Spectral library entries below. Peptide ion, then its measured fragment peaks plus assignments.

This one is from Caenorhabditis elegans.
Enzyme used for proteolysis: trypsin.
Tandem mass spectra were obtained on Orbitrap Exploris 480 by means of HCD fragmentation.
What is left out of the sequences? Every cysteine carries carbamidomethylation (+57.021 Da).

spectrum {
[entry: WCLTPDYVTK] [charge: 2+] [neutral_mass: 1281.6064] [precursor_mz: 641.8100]
120.080(57)
120.165(15)
129.102(42) "y1-H2O"
132.081(19)
133.043(18) "C(cam) immonium"
147.112(55) "y1"
159.091(100) "W immonium"
166.392(16)
170.060(43)
174.783(16)
223.156(21)
248.160(23) "y2"
260.196(36)
319.123(18) "a2"
347.118(40) "b2"
361.241(39)
365.217(43)
383.223(37)
470.331(95)
478.305(28)
632.297(15)
722.366(77) "y6"
823.421(48) "y7"
936.498(67) "y8"
1096.547(26) "y9"
}
Confidence: 99%

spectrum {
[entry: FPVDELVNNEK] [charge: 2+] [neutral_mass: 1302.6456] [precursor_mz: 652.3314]
120.080(69) "F immonium"
129.101(18) "y1-H2O"
130.085(8) "y1-NH3"
147.112(17) "y1"
169.133(52) "int(PV-CO)"
175.117(12)
197.128(29) "int(PV)"
203.083(6)
215.100(5) "int(VD)"
215.136(6) "int(EL-CO)"
217.133(40) "a2"
218.133(6) "a2 M+1"
243.130(5) "int(EL)"
244.090(8) "int(NE)"
245.127(45) "b2"
258.143(5) "y2-H2O"
261.970(10)
276.152(6) "y2"
312.153(24) "int(PVD)"
344.193(9) "b3"
354.079(8)
373.167(5) "y3-NH3"
390.194(10) "y3"
391.014(14)
404.221(11)
419.006(11)
441.195(12) "int(PVDE)"
457.226(5) "int(VDEL)"
459.222(12) "b4"
487.213(12) "y4-NH3"
501.728(6)
504.237(34) "y4"
505.233(9)
517.308(11)
522.766(5)
548.042(6)
554.280(11) "int(PVDEL)"
569.781(6) "y10-H2O²⁺"
570.276(7) "y10-NH3²⁺"
578.793(100) "y10²⁺"
596.297(6)
603.310(29) "y5"
604.306(6)
643.817(10) "p-NH3²⁺"
645.368(15)
673.347(5) "a6"
701.338(8) "b6"
716.387(25) "y6"
758.454(12)
800.406(5) "b7"
845.434(27) "y7"
847.419(9)
851.348(6)
887.489(17)
933.497(5)
943.433(12) "y8-NH3"
960.216(5)
960.457(94) "y8"
1011.449(5)
1042.493(5) "y9-NH3"
1043.473(5)
1059.526(72) "y9"
1062.533(6)
1156.589(19) "y10"
}
Confidence: 99%

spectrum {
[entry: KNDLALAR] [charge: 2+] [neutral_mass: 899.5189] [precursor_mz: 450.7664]
120.080(3)
124.425(3)
129.066(4)
129.102(71)
130.085(5)
143.118(4)
147.112(10)
157.096(7)
157.133(4) "int(LA-CO)"
171.150(4)
175.118(22) "y1"
183.149(10)
185.091(5)
185.127(4) "int(LA)"
187.609(3)
209.090(6)
226.118(10) "b2-NH3"
230.076(4) "int(ND)"
230.112(3)
243.145(4) "b2"
285.130(4)
300.155(5) "int(DLA)"
320.172(4)
338.180(5)
341.144(8) "b3-NH3"
343.161(5) "int(NDL)"
358.170(5) "b3"
359.239(5) "y3"
376.695(8)
395.187(4)
401.667(4)
407.243(8)
426.228(4)
426.687(4)
430.275(25) "y4"
432.253(6)
433.248(5)
433.739(4)
442.253(37) "p-NH3²⁺"
499.299(4)
500.292(4)
543.358(30) "y5"
603.339(9)
614.326(4)
615.328(7)
658.384(47) "y6"
674.310(8)
689.341(4)
702.399(4)
716.427(6)
755.400(10) "y7-NH3"
772.426(100) "y7"
782.408(6)
783.391(16)
784.406(6)
}
Confidence: 99%

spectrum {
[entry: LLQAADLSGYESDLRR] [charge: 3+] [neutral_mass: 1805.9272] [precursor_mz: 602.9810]
120.080(26)
129.101(13)
130.085(7)
147.112(12)
157.060(6)
165.101(7)
175.118(42) "y1"
199.180(100) "a2"
203.066(7)
227.174(31) "b2"
262.138(10)
276.132(9)
333.174(7)
355.233(6) "b3"
373.206(9)
444.299(6) "y3"
501.542(7)
517.270(7)
519.251(11)
521.587(16)
521.922(19)
530.555(9)
536.228(55)
541.761(13) "y9²⁺"
567.238(6)
568.892(8)
571.568(9)
574.232(7)
574.570(15)
578.904(9)
582.901(9)
588.906(38)
591.904(8)
593.577(10)
596.253(7)
597.581(47)
597.910(72)
598.302(15) "y10²⁺"
598.810(20)
618.313(6)
653.766(7)
655.815(14) "y11²⁺"
682.795(7)
691.338(22) "y12²⁺"
708.793(8)
709.281(22)
717.801(11)
726.855(54) "y13²⁺"
739.293(6)
773.820(9)
781.861(10)
782.370(32) "y14-NH3²⁺"
790.885(47) "y14²⁺"
791.353(58)
791.836(39)
803.824(8)
817.815(12)
826.822(6)
847.415(8) "y15²⁺"
847.890(13)
926.388(6)
927.395(6)
1063.428(12)
1435.592(8)
}
Confidence: 99%

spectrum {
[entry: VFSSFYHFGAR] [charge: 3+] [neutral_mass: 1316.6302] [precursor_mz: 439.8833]
120.080(100) "F immonium"
129.102(2)
130.085(1)
136.075(1) "Y immonium"
147.112(4)
157.133(2)
162.090(6)
173.127(2)
175.119(1) "y1"
185.128(2)
189.101(1)
201.123(1)
207.112(28)
217.095(3)
219.148(5) "a2"
235.106(14)
240.132(2)
243.134(1)
256.164(5)
258.142(4)
272.159(2)
276.154(7)
294.154(3) "y5²⁺"
303.175(2) "y3"
304.127(2)
322.700(1)
325.185(2)
330.180(4)
341.252(1)
343.196(4)
369.247(1)
375.687(1) "y6²⁺"
385.206(2)
389.237(5)
430.268(2)
430.751(1)
438.269(1)
449.220(1) "y7²⁺"
450.241(4) "y4"
456.280(2)
460.274(9)
492.738(2) "y8²⁺"
531.311(19)
536.251(4) "y9²⁺"
587.302(6) "y5"
610.287(2)
644.394(27)
713.415(2)
731.426(33)
741.413(2)
750.366(4) "y6"
897.431(1) "y7"
}
Confidence: 99%